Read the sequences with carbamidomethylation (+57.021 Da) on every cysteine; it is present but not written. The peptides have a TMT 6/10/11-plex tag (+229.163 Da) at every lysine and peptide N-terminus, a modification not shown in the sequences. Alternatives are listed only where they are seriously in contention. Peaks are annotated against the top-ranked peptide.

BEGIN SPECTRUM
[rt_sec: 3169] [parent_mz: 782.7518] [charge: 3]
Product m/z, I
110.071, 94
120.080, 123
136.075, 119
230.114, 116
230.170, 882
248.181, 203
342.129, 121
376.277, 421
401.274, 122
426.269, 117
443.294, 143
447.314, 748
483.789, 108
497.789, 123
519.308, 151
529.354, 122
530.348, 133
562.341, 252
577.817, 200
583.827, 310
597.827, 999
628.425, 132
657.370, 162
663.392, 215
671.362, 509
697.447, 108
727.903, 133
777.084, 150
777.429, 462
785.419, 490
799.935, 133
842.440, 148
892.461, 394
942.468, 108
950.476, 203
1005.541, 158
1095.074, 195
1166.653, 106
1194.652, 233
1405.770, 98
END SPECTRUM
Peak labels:
- F immonium, 120.08
- cleaved tag, 230.17
- y1, 376.28
- b2-NH3, 426.27
- b2, 443.29
- y2, 447.31
- b8 2+, 497.79
- y3, 562.34
- b10 2+, 597.83
- y4, 663.39
- b11 2+, 671.36
- b12 2+, 727.90
- prec-NH3 3+, 777.08
- y5, 777.43
- b13 2+, 785.42
- b14 2+, 842.44
- y6, 892.46
- b16 2+, 950.48
- y7, 1005.54
- a10, 1166.65
- b10, 1194.65
Suggested sequence: GRPPNVGSAEFLDNTDAK
Match confidence: 99%
Mass error: -1.9 ppm | Explained intensity: 72% | Bond coverage: 10 of 17 | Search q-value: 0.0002 | Protein: Bromodomain adjacent to zinc finger domain protein 2B (Baz2b, A2AUY4) | Observed mass: 2345.234 Da | Order taken from the database: G1-R2, P3-S8, A9-E10

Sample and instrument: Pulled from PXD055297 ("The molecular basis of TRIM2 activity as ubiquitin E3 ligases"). Organisms in this study: Homo sapiens and Mus musculus. The sample: method: TMT isobaric labelling, high pH reversed-phase fractionation, nanoLC-MS/MS DDA; fraction: fraction 10. For digestion, trypsin was used. Method used for fragmentation: HCD.